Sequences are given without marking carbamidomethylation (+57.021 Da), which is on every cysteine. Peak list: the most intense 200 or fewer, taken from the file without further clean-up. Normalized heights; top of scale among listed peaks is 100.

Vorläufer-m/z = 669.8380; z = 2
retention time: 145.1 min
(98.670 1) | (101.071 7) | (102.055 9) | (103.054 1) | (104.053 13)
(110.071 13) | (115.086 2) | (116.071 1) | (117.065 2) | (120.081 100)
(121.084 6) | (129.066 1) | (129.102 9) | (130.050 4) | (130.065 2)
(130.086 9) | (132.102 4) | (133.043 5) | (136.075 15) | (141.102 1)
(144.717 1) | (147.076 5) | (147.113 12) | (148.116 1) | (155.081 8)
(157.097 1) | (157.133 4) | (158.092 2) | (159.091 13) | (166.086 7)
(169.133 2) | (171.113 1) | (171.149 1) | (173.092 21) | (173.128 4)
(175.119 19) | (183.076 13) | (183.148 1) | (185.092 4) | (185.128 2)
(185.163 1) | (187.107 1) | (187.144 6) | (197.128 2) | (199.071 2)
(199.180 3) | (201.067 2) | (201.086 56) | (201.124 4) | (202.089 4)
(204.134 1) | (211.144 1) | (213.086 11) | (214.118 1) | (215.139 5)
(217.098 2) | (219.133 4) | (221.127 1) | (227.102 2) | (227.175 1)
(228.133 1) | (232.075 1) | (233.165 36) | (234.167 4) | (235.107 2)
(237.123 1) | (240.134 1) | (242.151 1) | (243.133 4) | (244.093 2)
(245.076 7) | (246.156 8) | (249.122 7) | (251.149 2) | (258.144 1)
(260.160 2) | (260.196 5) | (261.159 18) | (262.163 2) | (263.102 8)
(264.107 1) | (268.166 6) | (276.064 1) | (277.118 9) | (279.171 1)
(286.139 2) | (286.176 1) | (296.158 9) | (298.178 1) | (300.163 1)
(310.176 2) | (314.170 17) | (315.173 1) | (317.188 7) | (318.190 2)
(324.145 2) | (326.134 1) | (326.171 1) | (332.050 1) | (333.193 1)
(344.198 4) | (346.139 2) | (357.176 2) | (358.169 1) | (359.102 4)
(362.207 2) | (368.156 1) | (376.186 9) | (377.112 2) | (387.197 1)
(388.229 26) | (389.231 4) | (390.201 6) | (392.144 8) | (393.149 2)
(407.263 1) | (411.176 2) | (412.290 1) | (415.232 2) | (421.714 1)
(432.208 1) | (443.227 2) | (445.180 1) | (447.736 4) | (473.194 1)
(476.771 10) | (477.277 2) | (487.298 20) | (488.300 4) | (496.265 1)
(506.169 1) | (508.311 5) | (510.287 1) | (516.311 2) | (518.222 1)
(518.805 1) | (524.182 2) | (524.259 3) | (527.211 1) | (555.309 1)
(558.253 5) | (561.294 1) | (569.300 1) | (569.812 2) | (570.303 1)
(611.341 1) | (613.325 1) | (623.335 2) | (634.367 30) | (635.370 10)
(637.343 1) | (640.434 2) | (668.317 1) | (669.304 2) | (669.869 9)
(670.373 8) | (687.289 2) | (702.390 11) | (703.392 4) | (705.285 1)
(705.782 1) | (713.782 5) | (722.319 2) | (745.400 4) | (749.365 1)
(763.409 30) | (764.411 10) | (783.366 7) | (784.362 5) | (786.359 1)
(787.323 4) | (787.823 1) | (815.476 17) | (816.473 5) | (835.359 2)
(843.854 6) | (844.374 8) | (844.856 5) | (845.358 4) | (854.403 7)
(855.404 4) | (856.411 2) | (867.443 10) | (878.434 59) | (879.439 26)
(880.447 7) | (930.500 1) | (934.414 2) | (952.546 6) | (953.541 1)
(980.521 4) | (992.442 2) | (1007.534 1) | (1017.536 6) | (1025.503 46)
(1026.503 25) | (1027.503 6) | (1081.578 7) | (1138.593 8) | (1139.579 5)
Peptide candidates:
- EALFN[+0.9840]EFVAAAR 99%
Modified residues: deamidation on N5 | Theoretical neutral mass: 1337.6616 Da | Error: -0.1 ppm | Intensity explained: 59% | Bonds covered: 9 of 11 | Protein: Transcription elongation regulator 1 (TCERG1, O14776) | Residues: 770-781 | Taxon: Homo sapiens | Stretches of unproven order: E1-A2
Peak assignments: a1 102.055; imm(F) 120.081; imm(F) M+1 121.084; AL-CO internal 157.133; y1-NH3 158.092; VA internal 171.113; a2 173.092; y1 175.119; b2-H2O 183.076; AL internal 185.128; b2 201.086; b2 M+1 202.089; AAA internal 214.118; LF-CO internal 233.165; LF-CO internal M+1 234.167; FN[+0.9840]-CO internal 235.107; VAA internal 242.151; N[+0.9840]E internal 245.076; y2 246.156; EF-CO internal 249.122; LF internal 261.159; LF internal M+1 262.163; FN[+0.9840] internal 263.102; FN[+0.9840] internal M+1 264.107; EF internal 277.118; a3 286.176; b3-H2O 296.158; y3-NH3 300.163; b3 314.170; b3 M+1 315.173; LFN[+0.9840] internal 376.186; y4 388.229; y4 M+1 389.231; FN[+0.9840]E internal 392.144; FN[+0.9840]E internal M+1 393.149; b4-H2O 443.227; y5 487.298; y5 M+1 488.300; b5-H2O 558.253; y6 634.367; y6 M+1 635.370; y7-H2O 745.400; y7 763.409; y7 M+1 764.411; y8 878.434; y8 M+1 879.439; y8 M+2 880.447; b8-NH3 934.414; y9 1025.503; y9 M+1 1026.503; y9 M+2 1027.503; y10 1138.593

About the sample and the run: Organism: Homo sapiens. Conditions of this sample: strain: K562; treatment: none (nuclear proteome); extract: nuclear extract, FASP digest; method: label-free, SAX fractionation; fraction: SAX pH 3. The protease here was trypsin. Fragment ions were generated by HCD.